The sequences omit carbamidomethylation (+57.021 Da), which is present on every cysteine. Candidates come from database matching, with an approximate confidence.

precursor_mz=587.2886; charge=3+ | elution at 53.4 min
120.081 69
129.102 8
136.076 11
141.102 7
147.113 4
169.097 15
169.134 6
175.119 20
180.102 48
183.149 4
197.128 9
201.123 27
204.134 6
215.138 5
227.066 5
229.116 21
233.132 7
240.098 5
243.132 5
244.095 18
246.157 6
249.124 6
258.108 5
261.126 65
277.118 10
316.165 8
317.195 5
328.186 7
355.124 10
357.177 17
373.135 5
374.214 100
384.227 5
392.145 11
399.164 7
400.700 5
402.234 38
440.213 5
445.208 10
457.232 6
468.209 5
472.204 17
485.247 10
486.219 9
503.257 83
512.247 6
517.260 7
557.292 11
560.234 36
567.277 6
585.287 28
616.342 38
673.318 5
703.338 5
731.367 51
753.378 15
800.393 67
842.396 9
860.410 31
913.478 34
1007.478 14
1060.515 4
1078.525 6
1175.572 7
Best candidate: VEQDLPAFEDLEGAAR - near certain, 99%
Mods: none | Calculated mass: 1758.8424 Da | Bond coverage: 14 of 15 | From protein: Prolyl 4-hydroxylase subunit alpha-3 (P4HA3, Q7Z4N8) | Taxon: Homo sapiens | Precursor neutral mass: 1758.844 Da | Order not fixed by the main ion series: V1-E2
Ion assignments:
374.214: y4
503.257: y5
120.081: immonium F
731.367: y7
616.342: y6
560.234: int(PAFED)
860.410: y8
585.287: b5
201.123: a2
229.116: b2
175.119: y1
244.095: int(QD)
357.177: b3
472.204: b4
169.097: int(PA)
753.378: b7
1007.478: y9
557.292: a5
392.145: int(FED)
277.118: int(FE)
355.124: int(EQD-H2O)
445.208: int(PAFE)
485.247: y5-H2O
486.219: int(EQDL)
842.396: y8-H2O
316.165: int(PAF)
1175.572: y11
141.102: int(PA-CO)
1078.525: y10
249.124: int(FE-CO)
246.157: y2
567.277: b5-H2O
240.098: int(EQ-H2O)
373.135: int(EQD)
243.132: int(LE)
317.195: y3
258.108: int(EQ)
673.318: int(PAFEDL)
215.138: int(LE-CO)
1060.515: y10-H2O

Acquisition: Species of origin: Homo sapiens. Protein digestion was performed with trypsin. Spectra were acquired by HCD fragmentation.